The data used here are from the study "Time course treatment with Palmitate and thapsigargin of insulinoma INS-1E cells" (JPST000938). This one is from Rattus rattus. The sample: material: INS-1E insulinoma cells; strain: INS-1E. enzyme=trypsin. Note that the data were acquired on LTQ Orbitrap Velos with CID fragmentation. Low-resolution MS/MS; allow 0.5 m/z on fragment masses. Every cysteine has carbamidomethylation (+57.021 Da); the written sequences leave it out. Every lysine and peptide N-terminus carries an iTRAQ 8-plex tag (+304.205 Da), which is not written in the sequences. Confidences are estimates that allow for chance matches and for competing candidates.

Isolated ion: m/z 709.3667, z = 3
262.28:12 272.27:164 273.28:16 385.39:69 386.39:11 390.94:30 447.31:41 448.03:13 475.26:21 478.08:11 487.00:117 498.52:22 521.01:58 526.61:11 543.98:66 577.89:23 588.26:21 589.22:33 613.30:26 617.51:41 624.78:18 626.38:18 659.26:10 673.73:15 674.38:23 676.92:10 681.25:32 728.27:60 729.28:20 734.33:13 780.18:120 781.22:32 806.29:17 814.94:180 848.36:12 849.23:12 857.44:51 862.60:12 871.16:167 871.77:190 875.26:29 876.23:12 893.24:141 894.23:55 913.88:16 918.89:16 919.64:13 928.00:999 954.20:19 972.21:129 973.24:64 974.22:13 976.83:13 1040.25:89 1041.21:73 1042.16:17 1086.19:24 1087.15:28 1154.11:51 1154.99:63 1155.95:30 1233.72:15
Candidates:
1. SCEVLFNPFDDIIPR: 99%
Chemical formula: C89[13C]7H148N23[15N]O28S | Bonds covered: 10 of 14 | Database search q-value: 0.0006 | Protein: Spliceosome-associated protein CWC27 homolog (Cwc27, Q5XIB2) | Measured neutral mass: 2125.078 Da
Peak assignments:
272.27: y2+
613.30: y5+
728.27: y6+
972.21: y8+
487.00: y8++
681.25: b3+
780.18: b4+
893.24: b5+
1040.25: b6+
577.89: b7++
814.94: b11++
871.77: b12++
928.00: b13++
729.28: y6+ isotope
781.22: b4+ isotope
894.23: b5+ isotope
973.24: y8+ isotope
1041.21: b6+ isotope